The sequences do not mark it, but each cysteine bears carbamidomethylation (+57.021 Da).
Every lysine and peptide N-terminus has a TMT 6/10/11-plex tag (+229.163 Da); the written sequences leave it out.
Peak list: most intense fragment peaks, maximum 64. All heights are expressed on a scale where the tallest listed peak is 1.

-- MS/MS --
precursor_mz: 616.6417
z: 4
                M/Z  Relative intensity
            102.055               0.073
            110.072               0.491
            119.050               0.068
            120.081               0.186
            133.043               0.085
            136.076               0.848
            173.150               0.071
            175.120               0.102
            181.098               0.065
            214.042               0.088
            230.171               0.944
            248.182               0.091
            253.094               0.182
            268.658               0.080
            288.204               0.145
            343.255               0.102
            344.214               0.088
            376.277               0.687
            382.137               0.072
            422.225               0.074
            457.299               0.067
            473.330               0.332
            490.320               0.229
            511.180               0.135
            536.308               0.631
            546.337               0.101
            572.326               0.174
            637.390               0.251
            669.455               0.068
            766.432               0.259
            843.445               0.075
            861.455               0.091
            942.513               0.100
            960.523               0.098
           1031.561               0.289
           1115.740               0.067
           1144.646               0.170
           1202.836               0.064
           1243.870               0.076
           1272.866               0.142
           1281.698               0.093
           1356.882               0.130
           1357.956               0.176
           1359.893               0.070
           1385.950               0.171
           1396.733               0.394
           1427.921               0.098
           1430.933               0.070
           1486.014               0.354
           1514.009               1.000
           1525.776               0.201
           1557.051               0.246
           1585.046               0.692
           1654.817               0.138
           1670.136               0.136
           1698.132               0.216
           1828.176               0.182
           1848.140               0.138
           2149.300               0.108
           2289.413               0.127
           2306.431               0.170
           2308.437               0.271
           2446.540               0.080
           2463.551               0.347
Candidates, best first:
* LSKKQLQAIEFNK (0.99)
Modifications: only the fixed ones
Monoisotopic mass: 2462.5396 Da
Precursor error: -0.8 ppm
Intensity explained: 46%
Bond coverage: 9 of 12
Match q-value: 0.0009
Protein match: Signal recognition particle subunit SRP72 (SRP72, O76094)
Taxon: Homo sapiens
Precursor neutral mass: 2462.538 Da
Order taken from the database: S2-Q5
Peak labels: [(102.055, "Imm-E"), (120.081, "Imm-F"), (230.171, "intact tag"), (343.255, "b1"), (376.277, "y1"), (490.320, "y2"), (637.390, "y3"), (766.432, "y4"), (1272.866, "b5"), (1357.956, "a6"), (1385.950, "b6"), (1486.014, "a7"), (1514.009, "b7"), (1557.051, "a8"), (1585.046, "b8"), (1670.136, "a9"), (1698.132, "b9"), (2463.551, "prec")]

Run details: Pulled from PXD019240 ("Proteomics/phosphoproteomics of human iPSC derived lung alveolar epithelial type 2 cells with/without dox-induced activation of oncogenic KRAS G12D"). Taxonomy: Homo sapiens. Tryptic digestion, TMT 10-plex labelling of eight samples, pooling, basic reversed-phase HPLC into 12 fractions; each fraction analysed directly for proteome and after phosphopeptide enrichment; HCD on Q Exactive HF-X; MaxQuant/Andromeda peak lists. Sample conditions: strain: iPSC line with NKX2-1 GFP and SFTPC tdTomato reporters; material: iPSC-derived alveolar epithelial type 2 cells; genotype: doxycycline-inducible KRAS G12D in AAVS1; extract: whole proteome; tmt mix: doxycycline vs vehicle. Peptides were generated by digestion with trypsin. The data come from Q Exactive HF-X. Where isotope peaks gave a fragment's charge, it was converted to its singly charged m/z.